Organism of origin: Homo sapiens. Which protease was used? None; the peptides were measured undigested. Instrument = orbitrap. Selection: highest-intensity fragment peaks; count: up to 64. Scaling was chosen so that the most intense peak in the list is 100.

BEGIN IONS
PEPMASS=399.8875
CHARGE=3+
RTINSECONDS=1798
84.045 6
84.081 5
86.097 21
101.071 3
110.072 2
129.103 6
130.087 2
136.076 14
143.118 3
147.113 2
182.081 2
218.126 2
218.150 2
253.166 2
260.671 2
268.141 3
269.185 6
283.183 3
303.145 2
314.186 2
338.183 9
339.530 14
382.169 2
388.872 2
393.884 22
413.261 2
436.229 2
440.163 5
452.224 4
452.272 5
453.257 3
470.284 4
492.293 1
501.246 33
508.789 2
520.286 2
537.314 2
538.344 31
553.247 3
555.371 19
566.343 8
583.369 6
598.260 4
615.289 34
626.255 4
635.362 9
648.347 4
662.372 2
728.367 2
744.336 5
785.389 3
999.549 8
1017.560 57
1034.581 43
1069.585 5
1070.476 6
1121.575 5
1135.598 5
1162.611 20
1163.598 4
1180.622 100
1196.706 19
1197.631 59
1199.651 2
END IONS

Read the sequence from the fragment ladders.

Precursor neutral mass is 1196.641 Da (m/z 399.8875, charge state 3+).

y-ion ladder, read starting at the C-terminus, from H2O plus a proton (19.018):
y1 182.081: +163.063 = Y
y2 338.183: +156.102 = R
y3 501.246: +163.063 = Y
y4 615.289: +114.043 = N
y5 728.367: +113.078 = L/I
y6 785.389: +57.022 = G
y8 1069.585: +284.196 = a mass that would fit K + R
The last y ion falls 128.06 short of MH+, which corresponds to Q

The b ladder begins at 1.007 (a proton) and is read from the N-terminus:
b? 413.261: +412.254 = an unassigned stretch
b? 470.284: +57.023 = G
b? 583.369: +113.085 = L/I

Result: Q{284.196}GLNYRY, incomplete where a mass is shown. Read L as L or I.

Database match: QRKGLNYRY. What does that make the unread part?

RK accounts for the 284.196 gap (calc. 284.196).
Calculated mass 1196.641 Da; observed 1196.641 Da.

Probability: 99%
Assignments:
615.29  y4
501.25  y3
393.88  parent-H2O³⁺
86.10  imm L/I
555.37  a5
136.08  imm Y
338.18  y2
999.55  b8-NH3
566.34  b5-NH3
583.37  b5
84.05  imm Q-NH3
84.08  imm K-NH3
1069.59  y8
452.27  b4-H2O
470.28  b4
598.26  y4-NH3
453.26  b4-NH3
268.14  b2-NH3
283.18  b5-H2O²⁺
785.39  y6
101.07  a1
728.37  y5
182.08  y1
413.26  b3
508.79  b8²⁺